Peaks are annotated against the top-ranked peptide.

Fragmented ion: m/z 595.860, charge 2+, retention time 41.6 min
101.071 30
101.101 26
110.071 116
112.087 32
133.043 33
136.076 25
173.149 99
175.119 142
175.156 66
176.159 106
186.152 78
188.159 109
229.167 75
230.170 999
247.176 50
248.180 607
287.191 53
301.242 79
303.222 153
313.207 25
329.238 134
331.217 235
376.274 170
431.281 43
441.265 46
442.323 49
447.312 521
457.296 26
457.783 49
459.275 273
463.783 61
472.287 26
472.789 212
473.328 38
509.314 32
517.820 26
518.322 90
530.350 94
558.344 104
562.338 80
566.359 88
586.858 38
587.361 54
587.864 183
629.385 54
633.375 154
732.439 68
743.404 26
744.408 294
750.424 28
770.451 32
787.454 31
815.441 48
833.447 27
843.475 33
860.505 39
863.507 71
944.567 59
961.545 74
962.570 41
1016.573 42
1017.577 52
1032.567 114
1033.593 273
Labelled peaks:
376.274	y1
447.312	y2
562.338	y3
633.375	y4
732.439	y5
860.505	y6
331.217	b1
459.275	b2
558.344	b3
629.385	b4
744.408	b5
815.441	b6
843.475	y6-17
441.265	b2-18
303.222	a1
431.281	a2
530.350	a3
787.454	a6
586.858	p-18^2
101.071	immonium Q
230.170	tag ion
587.361	p-18^2 M+1
Interpretation: [+229.1629]-TQVADAK[+229.1629]
Assignment confidence: 0.99
Chemical formula: C46[13C]8H93N11[15N]2O16
Calculated mass: 1189.7072 Da
Intensity explained: 50%
Bond coverage: 6 of 6
Protein match: Inter-alpha-trypsin inhibitor heavy chain 2 (ITIH2, A0AAA9RW75)
Position in protein: 441-447
Species: Bos taurus
Observed mass: 1189.705 Da
Stretches of unproven order: none

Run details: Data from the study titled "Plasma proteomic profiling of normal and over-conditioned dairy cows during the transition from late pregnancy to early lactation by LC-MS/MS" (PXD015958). In terms of species, the sample is from Bos taurus. The sample: strain: Holstein; material: blood plasma. The peptides come from proteins digested with trypsin. Instrument used: Q Exactive Plus.